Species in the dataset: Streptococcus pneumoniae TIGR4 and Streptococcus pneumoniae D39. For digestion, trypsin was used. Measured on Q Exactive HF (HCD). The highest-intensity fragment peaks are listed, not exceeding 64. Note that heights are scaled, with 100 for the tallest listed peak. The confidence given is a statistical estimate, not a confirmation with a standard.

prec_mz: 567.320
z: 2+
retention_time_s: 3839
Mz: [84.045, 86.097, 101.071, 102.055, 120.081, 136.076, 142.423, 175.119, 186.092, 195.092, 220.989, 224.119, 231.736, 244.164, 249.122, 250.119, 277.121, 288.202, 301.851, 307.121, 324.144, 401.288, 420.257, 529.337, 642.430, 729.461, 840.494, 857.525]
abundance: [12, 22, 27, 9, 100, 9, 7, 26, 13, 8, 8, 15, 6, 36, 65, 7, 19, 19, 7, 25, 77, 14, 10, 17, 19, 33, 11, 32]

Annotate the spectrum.
84.045 -> imm E-H2O | 86.097 -> imm L/I | 101.071 -> imm Q | 102.055 -> imm E | 120.081 -> imm F | 175.119 -> y1 | 249.122 -> a2 | 277.121 -> b2 | 288.202 -> y2 | 401.288 -> y3 | 420.257 -> y7-H2O++ | 529.337 -> y4 | 642.430 -> y5 | 729.461 -> y6 | 840.494 -> y7-NH3 | 857.525 -> y7

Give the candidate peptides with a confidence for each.
1. FEQSLQILR: firm, 99%

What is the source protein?
Prephenate dehydratase (SPD_1197, A0A0H2ZNC6, Streptococcus pneumoniae), residues 322 to 330.

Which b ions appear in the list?
b2.

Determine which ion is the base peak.
At m/z 120.081: imm F, corresponding to the immonium ion of phenylalanine.